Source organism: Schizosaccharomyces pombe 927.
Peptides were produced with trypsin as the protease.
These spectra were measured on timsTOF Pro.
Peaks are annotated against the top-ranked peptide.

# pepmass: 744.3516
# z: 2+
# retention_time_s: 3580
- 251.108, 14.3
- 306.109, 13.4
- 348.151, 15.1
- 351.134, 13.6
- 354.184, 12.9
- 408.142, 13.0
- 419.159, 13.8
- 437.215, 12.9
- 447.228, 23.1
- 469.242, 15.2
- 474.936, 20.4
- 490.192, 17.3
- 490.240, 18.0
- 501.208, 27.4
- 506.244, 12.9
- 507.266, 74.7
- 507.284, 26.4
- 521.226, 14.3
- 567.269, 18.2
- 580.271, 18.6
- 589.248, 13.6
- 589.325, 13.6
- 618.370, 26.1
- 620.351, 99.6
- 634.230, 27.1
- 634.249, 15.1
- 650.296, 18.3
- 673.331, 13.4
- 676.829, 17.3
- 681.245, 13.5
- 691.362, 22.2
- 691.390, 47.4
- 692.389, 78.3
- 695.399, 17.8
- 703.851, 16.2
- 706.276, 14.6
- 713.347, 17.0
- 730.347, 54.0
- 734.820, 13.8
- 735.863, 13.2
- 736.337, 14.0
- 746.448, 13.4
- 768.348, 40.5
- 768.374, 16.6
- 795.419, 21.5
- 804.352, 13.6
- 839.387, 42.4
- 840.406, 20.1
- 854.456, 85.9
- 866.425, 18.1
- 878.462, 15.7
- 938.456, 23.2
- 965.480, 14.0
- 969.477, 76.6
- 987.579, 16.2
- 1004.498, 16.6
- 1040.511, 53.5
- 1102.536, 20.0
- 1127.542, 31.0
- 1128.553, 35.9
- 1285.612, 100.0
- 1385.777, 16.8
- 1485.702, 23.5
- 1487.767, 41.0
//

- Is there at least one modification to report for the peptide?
  Yes; oxidation on M4.

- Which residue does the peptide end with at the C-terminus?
  Arginine, symbol R.

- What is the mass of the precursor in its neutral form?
  1486.689 Da, from (m/z − 1.00728) × 2.

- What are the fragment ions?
  507.266 y4, 620.351 y5 +I, 691.390 y6 +A, 854.456 y7 +Y, 969.477 y8 +D, 1040.511 y9 +A, 1127.542 y10 +S, 634.249 b7, 490.240 y4-NH3, 501.208 b6-H2O, 804.352 b9-CH4SO, 306.109 internal-AM(+15.99)S, 1128.553 y10 13C

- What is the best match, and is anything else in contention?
  AAAM(+15.99)SADYAIGQFR - very strong, 99%

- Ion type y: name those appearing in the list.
  y4, y5, y6, y7, y8, y9 and y10.

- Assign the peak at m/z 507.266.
  Peak at m/z 507.266, assigned y4: the last 4 residues (GQFR), charge 1+.

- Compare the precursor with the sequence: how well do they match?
  Against the calculated m/z of 744.3510, the error is +0.8 ppm.

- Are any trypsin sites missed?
  It has none.